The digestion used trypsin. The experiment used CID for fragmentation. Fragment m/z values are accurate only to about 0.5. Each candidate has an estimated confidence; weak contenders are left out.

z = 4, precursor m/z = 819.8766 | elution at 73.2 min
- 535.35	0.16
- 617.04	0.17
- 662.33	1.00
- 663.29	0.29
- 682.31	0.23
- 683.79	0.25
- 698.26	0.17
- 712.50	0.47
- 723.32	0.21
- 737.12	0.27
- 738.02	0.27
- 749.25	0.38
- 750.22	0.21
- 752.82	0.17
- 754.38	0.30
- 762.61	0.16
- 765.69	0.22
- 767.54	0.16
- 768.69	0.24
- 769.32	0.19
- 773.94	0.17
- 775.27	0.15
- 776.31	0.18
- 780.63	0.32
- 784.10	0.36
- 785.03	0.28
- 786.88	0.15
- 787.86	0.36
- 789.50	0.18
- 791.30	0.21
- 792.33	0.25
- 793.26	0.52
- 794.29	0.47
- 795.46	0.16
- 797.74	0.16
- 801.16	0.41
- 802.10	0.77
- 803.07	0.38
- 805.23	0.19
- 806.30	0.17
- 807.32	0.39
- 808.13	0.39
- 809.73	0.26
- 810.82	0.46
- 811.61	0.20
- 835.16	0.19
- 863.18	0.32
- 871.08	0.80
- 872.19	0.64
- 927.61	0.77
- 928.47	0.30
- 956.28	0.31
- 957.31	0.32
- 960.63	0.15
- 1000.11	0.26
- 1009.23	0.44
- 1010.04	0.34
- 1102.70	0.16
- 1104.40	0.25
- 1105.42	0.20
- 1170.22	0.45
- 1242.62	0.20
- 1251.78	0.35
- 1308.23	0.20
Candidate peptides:
1. EHPEYVENDFYITGESYAGHYIPAFATR: 0.90
Modifications: none; Elemental formula: C151H206N36O47; Calculated mass: 3275.4836 Da; Share of listed intensity explained: 29%; Cleavages seen: 7 of 27; Neutral mass: 3275.477 Da; Residues the ladder does not order: E1-F10, T13-S16, Y17-H20, P23-R28
Assignments: y6 662.33 | y6+i 663.29 | b11^2 712.50 | y7 775.27 | b20^3 780.63 | y16^2 871.08 | y17^2 927.61 | b16^2 956.28 | y18^2 1009.23 | b20^2 1170.22 | b21-18^2 or b10-18 1242.62 | b21^2 1251.78 | b22^2 1308.23